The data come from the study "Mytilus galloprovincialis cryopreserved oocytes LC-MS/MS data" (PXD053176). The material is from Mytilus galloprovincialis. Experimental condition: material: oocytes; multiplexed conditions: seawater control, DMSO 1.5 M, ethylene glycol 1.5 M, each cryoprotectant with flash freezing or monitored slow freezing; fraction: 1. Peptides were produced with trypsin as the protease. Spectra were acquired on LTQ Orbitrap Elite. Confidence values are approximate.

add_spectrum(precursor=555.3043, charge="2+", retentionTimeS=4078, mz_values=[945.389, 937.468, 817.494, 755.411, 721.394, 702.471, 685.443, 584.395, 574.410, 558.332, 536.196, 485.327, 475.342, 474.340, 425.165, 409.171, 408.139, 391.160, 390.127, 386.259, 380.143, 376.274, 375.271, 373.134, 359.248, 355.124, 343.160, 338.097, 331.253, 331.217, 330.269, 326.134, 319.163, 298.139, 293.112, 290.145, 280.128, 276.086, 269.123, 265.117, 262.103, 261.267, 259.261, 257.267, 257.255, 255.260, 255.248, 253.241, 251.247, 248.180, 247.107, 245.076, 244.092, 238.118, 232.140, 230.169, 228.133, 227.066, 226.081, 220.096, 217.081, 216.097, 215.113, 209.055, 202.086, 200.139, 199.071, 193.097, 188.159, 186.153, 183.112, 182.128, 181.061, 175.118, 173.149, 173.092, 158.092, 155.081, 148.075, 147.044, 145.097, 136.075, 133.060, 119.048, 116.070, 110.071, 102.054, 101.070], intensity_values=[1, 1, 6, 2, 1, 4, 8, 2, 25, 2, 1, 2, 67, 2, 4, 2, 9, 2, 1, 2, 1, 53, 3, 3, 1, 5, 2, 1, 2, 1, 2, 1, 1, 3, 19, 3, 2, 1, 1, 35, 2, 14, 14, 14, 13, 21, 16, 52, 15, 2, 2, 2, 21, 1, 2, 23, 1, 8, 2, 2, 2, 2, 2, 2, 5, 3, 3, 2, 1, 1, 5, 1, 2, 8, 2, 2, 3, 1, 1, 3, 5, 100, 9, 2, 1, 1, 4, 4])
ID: YEDQVVK[TMT6plex] (near certain)
Modifications: a TMT 6/10/11-plex tag on K7
Formula: C47[13C]4H81N10[15N]O16
Precursor error: -2.4 ppm
Intensity explained: 60%
Bonds covered: 5 of 6
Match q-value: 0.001
Residues whose order the peaks leave open: Y1-E2
Interpreted peaks: 136.075 Imm-Y | 475.342 y(2) | 376.274 y(1) | 265.117 a(2) | 574.410 y(3) | 230.169 whole tag | 244.092 DQ internal | 293.112 b(2) | 408.139 b(3) | 227.066 ED-H2O internal | 685.443 y(4)-NH3 | 817.494 y(5) | 355.124 EDQ-H2O internal | 101.070 Imm-Q | 102.054 Imm-E | 702.471 y(4) | 373.134 EDQ internal | 200.139 QV-CO internal | 245.076 ED internal | 217.081 ED-CO internal | 216.097 DQ-CO internal | 343.160 DQV internal | 390.127 b(3)-H2O | 380.143 a(3) | 536.196 b(4) | 228.133 QV internal | 359.248 y(1)-NH3